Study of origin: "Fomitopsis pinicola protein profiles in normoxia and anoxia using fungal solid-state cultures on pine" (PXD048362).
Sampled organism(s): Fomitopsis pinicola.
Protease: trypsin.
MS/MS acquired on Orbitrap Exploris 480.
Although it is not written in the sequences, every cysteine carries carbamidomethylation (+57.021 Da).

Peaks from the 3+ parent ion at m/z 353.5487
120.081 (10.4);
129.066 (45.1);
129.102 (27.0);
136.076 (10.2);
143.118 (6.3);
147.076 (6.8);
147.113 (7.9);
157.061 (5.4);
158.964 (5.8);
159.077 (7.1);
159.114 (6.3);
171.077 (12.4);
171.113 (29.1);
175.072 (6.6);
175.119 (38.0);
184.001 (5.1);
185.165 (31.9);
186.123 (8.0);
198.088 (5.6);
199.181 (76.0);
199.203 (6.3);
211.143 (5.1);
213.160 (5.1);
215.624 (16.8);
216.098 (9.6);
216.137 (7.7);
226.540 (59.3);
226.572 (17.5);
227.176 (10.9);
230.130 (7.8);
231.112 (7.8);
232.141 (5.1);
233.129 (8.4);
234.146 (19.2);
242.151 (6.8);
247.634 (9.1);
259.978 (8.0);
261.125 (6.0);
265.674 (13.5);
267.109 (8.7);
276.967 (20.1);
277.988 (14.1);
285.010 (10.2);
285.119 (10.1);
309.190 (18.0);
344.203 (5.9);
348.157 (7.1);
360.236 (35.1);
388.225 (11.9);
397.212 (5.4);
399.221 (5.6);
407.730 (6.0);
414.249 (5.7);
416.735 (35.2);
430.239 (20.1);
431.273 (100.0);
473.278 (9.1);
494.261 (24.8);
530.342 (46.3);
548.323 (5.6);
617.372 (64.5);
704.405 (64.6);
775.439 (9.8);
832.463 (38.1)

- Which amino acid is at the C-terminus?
  It is arginine (R).

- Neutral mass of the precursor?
  Using (m/z − 1.00728) × 3, the mass is 1057.624 Da.

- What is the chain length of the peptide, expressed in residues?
  11 residues.

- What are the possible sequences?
  ILGASSVAGKR
Confidence: 98%

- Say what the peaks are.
  internal GA = 129.066 | internal LG-CO = 143.118 | internal SS-CO = 147.076 | internal SS-H2O = 157.061 | internal AS = 159.077 | internal LG = 171.113 | internal SS = 175.072 | y1 = 175.119 | internal GK = 186.123 | internal GAS-H2O = 198.088 | a2 = 199.181 | internal GAS = 216.098 | y4^2+ = 216.137 | b2 = 227.176 | internal LGA = 242.151 | y5^2+ = 265.674 | y6^2+ = 309.190 | y3 = 360.236 | y8^2+ = 388.225 | y9-H2O^2+ = 407.730 | y4-NH3 = 414.249 | y9^2+ = 416.735 | y4 = 431.273 | y10^2+ = 473.278 | y5 = 530.342 | y6 = 617.372 | y7 = 704.405 | y8 = 775.439 | y9 = 832.463

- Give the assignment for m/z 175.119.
  The peak at m/z 175.119 comes from y1, that is, the last residue (R), charge 1+.